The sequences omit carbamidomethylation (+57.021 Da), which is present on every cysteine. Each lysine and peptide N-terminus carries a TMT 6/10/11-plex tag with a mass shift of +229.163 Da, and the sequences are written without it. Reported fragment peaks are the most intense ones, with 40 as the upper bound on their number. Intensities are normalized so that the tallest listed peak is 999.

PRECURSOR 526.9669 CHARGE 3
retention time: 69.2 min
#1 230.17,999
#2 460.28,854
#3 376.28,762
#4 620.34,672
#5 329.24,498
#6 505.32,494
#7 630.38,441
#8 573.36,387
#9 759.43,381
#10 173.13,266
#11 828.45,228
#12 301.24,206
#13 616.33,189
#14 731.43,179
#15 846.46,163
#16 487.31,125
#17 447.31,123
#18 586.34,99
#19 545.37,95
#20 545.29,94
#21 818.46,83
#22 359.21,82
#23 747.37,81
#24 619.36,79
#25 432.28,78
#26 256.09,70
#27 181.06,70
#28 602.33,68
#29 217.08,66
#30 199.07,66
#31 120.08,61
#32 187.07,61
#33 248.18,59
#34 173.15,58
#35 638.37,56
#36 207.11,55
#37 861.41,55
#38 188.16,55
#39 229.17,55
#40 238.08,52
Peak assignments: 376.28 = y1 +K, 505.32 = y2 +E, 620.34 = y3 +D, 329.24 = b1 +V, 460.28 = b2 +M, 573.36 = b3 +I, 630.38 = b4 +G, 759.43 = b5 +E, 846.46 = b6 +S, 487.31 = y2-H2O, 602.33 = y3-H2O, 828.45 = b6-H2O, 301.24 = a1, 432.28 = a2, 545.37 = a3, 731.43 = a5, 818.46 = a6, 187.07 = int GE, 199.07 = int ES-H2O, 217.08 = int ES, 230.17 = intact tag
Likeliest peptide: VMIGESIDEK 0.99
Mods: only the fixed ones; Bond coverage: 9 of 9; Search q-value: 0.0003; Organism: Mus musculus; Observed mass: 1577.879 Da; Order taken from the database: none

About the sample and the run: The sample under study is from Mus musculus. The sample: material: liver. The protease here was trypsin. Instrument: Q Exactive HF.